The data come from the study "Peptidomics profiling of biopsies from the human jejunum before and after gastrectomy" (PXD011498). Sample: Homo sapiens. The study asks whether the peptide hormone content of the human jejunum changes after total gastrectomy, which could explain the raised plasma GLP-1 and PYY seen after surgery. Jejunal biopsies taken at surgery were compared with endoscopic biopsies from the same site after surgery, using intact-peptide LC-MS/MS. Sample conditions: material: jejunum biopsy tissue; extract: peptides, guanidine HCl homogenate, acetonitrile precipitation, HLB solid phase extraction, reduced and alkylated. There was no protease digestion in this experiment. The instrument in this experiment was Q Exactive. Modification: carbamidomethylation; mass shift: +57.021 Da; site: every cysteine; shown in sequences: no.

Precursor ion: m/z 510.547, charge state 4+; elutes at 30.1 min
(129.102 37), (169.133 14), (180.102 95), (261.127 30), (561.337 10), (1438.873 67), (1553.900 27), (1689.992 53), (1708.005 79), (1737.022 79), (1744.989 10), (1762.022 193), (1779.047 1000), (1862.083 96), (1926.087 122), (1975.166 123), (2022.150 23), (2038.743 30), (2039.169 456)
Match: IM(ox)PKDIQLARRIRGERA (high, 90%)
Mods: oxidation on M2
Molecular formula: C86H155N31O24S
Theoretical neutral mass: 2038.1582 Da
Intensity explained: 79%
Backbone bonds with an ion: 5 of 16
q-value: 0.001
Matched peaks: 1438.873 y(12), 1553.900 y(13) +D, 561.337 y(14)+++ +K, 1779.047 y(15) +P, 1926.087 y(16) +M(ox), 261.127 b(2) +IM(ox), 1762.022 y(15)-NH3, 1862.083 y(16)-CH4SO, 2039.169 precursor